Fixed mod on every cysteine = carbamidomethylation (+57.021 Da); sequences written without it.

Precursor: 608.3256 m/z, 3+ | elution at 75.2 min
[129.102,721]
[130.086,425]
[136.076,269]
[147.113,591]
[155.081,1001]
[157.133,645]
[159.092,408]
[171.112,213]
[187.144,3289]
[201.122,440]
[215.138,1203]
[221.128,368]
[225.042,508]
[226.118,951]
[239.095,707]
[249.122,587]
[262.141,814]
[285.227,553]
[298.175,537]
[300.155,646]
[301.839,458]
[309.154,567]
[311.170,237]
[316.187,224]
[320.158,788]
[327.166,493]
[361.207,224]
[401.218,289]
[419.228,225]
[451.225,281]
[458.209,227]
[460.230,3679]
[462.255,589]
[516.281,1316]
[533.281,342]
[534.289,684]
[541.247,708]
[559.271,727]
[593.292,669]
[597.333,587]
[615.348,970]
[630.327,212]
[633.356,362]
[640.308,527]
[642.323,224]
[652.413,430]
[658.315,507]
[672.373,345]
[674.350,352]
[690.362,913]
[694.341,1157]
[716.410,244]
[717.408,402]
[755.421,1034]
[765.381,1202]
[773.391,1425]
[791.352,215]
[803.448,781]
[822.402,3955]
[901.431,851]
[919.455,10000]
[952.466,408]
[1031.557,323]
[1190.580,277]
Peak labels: y1 147.11, y2 262.14, y3 361.21, y4 462.26, y5 593.29, y6 694.34, y7 765.38, y8 822.40, y9 919.46, y9²⁺ 460.23, b2 215.14, b3 316.19, b5 534.29, b6 633.36, y1-H2O 129.10, y1-NH3 130.09, y9-H2O²⁺ 451.23, b3-H2O 298.18, b5-H2O 516.28, b6-H2O 615.35, b7-H2O 672.37, a2 187.14, internal PG 155.08, internal AV 171.11, internal TV 201.12, internal TF-CO 221.13, internal PGA 226.12, internal TF 249.12, internal TFA 320.16, internal PGAT 327.17, internal TFAV 419.23, internal PGATM 458.21
Candidates:
  TLTFAVGTIPGATMTVDK, very high
Molecular formula: C81H135N19O26S
Calculated monoisotopic mass: 1821.9546 Da
Bond coverage: 13 of 17
Protein: WSC domain-containing protein (SMACR_04850, A0A8S8ZXU5)
Location: 154-171
Species: Sordaria macrospora
Observed mass: 1821.955 Da

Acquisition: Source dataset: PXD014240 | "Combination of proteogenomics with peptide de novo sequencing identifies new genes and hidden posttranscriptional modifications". The origin of the sample is Sordaria macrospora. Recorded for this sample: strain: R19027 (wild type); genotype: wild type; genome: PRJNA391581; material: mycelium; time: 7 days; medium: BMM liquid medium; method: trypsin digestion, pH 8. Cleaved with trypsin.